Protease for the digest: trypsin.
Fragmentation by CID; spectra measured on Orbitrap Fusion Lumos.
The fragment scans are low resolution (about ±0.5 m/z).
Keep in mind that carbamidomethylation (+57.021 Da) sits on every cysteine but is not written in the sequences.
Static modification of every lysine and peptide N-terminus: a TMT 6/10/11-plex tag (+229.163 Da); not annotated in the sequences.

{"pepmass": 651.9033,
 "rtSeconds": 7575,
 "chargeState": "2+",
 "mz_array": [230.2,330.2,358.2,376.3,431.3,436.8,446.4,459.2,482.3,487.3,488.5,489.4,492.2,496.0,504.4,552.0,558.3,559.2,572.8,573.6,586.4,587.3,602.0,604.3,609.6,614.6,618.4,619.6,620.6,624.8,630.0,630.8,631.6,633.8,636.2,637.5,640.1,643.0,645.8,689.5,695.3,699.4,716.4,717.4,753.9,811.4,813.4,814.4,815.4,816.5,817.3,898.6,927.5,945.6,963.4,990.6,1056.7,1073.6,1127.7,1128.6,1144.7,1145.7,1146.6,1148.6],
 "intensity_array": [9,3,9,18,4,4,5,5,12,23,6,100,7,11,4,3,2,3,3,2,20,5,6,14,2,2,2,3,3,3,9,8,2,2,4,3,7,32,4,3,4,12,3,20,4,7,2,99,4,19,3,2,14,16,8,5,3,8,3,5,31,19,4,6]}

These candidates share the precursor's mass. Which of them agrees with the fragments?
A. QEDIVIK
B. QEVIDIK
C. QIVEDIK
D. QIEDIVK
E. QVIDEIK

B fits best. How many b and y ions does each candidate match? 9 for A, 12 for B, 8 for C, 4 for D and 7 for E.

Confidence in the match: 99%
Peak identities:
y1 376.3
y2 489.4
y3 604.3
y4 717.4
y5 816.5
y6 945.6
b1 358.2
b2 487.3
b3 586.4
b4 699.4
b5 814.4
b6 927.5
a1 330.2
a2 459.2
a3 558.3
p-H2O²⁺ 643.0
b5 13C 815.4
y5 13C 817.3